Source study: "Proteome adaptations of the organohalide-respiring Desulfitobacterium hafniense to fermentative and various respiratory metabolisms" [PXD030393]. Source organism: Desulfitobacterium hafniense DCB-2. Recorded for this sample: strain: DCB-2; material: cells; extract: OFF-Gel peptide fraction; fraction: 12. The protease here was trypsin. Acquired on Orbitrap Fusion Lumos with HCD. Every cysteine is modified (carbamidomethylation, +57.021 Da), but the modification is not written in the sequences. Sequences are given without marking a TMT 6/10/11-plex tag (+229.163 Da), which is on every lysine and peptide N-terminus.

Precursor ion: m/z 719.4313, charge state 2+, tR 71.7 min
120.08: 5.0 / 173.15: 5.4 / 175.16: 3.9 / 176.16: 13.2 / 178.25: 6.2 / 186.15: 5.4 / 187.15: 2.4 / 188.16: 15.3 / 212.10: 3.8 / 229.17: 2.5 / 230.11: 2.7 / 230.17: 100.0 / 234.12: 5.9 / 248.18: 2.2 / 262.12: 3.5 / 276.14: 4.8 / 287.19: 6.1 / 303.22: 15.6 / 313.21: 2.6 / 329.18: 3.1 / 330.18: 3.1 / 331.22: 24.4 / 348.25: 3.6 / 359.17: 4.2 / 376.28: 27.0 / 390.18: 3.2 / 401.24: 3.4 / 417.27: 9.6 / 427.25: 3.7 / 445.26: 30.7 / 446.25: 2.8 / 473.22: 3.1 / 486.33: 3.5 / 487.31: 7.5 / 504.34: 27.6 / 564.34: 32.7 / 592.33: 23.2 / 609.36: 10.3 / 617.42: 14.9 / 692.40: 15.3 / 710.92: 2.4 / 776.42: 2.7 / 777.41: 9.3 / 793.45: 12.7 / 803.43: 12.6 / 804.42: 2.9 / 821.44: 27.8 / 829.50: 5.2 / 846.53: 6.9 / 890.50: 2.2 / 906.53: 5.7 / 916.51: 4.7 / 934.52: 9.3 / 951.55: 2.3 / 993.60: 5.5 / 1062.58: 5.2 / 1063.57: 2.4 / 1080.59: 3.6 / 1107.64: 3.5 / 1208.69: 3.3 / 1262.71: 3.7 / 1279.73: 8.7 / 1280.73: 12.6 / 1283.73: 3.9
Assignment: TNFQTIQK 99%
Bond coverage: 6 of 7 | Source protein: Small ribosomal subunit protein uS2 (rpsB, B8FRG5) | Residues: 102-109 | Organism: Desulfitobacterium hafniense | Neutral mass: 1436.848 Da | Residues whose order the peaks leave open: Q4-T5
Peak annotations:
m/z 230.17: tag ion
m/z 564.34: a3
m/z 445.26: b2
m/z 821.44: b5
m/z 504.34: y2
m/z 376.28: y1
m/z 331.22: b1
m/z 592.33: b3
m/z 303.22: a1
m/z 617.42: y3
m/z 793.45: a5
m/z 803.43: b5-H2O
m/z 417.27: a2
m/z 934.52: b6
m/z 487.31: y2-NH3
m/z 846.53: y5
m/z 234.12: int NF-CO
m/z 906.53: a6
m/z 993.60: y6
m/z 829.50: y5-NH3
m/z 1062.58: b7
m/z 120.08: Imm-F
m/z 276.14: int FQ
m/z 916.51: b6-H2O
m/z 212.10: int QT-H2O
m/z 427.25: b2-H2O
m/z 486.33: y2-H2O
m/z 262.12: int NF
m/z 1107.64: y7
m/z 390.18: int NFQ
m/z 804.42: b5-NH3
m/z 230.11: int QT
m/z 710.92: p-NH3²⁺